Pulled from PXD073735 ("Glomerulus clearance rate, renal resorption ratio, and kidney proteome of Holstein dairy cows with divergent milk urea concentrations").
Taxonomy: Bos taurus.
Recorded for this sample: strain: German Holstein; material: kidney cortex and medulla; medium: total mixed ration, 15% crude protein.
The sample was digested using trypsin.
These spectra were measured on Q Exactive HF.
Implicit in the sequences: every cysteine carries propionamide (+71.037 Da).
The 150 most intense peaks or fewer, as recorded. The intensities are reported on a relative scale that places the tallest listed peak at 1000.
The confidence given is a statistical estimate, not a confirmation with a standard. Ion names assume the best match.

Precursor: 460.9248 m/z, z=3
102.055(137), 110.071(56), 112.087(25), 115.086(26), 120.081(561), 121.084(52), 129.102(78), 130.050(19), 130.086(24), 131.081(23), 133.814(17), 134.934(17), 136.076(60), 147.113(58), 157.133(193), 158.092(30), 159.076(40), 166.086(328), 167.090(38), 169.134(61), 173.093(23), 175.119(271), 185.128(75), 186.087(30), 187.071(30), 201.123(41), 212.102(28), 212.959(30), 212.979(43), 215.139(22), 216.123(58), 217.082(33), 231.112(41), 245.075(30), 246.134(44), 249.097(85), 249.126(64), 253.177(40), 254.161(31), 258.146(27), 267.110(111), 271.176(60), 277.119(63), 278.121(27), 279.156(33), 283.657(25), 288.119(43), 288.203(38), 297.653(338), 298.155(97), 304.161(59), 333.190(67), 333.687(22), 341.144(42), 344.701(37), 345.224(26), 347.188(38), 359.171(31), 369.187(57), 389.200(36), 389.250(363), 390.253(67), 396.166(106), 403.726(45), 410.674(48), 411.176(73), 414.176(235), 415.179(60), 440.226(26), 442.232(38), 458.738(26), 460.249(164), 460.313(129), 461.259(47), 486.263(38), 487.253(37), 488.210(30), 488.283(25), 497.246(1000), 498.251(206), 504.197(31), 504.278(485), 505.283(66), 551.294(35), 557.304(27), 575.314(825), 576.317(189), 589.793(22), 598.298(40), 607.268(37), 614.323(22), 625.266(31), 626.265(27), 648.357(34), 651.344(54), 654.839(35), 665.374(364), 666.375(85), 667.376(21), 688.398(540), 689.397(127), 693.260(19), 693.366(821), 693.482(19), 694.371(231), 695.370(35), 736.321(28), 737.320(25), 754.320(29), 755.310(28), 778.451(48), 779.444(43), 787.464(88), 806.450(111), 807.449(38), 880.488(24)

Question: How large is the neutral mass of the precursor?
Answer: It comes to 1379.753 Da, via (m/z − 1.00728) × 3.

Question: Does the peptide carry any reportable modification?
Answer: No, there is none to report.

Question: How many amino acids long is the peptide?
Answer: It has 13 residues.

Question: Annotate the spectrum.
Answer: y1 +R = 175.119, y2 +L = 288.203, y3 +T = 389.250, y4 +D = 504.278, y5 +A = 575.314, y6 +L = 688.398, y6²⁺ = 344.701, y7 +V = 787.464, b2 +RP = 254.161, b3 +D = 369.187, b4 +A = 440.226, b5 +G = 497.246, b5²⁺ = 249.126, b6²⁺ +P = 297.653, b7 +V = 693.366, b7²⁺ = 347.188, b8 +L = 806.450, b8²⁺ = 403.726, y1-NH3 = 158.092, y2-NH3 = 271.176, y4-H2O = 486.263, y4-NH3 = 487.253, y5-H2O = 557.304, y5-H2O²⁺ = 279.156, b4-NH3²⁺ = 212.102, a7 = 665.374, a8 = 778.451, int(DA-CO) = 159.076, int(DA) = 187.071, int(TL) = 215.139, int(DT) = 217.082, int(ADT) = 288.119, int(PDAG) = 341.144, imm(R-NH3) = 112.087, b6²⁺ 13C = 298.155, y3 13C = 390.253, b5 13C = 498.251, y4 13C = 505.283, y5 13C = 576.317, a7 13C = 666.375, a7 13C2 = 667.376, y6 13C = 689.397, b7 13C = 694.371, b7 13C2 = 695.370, b8 13C = 807.449

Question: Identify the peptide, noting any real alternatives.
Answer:
1. RPDAGPVLADTLR 0.99
Probable second peptide in the scan: ALDEATKYALER, charge 3, m/z 460.58; its peaks: b2 = 185.128, y2 = 304.161, y4 = 488.283, y5 = 651.344, y6 = 779.444, y7 = 880.488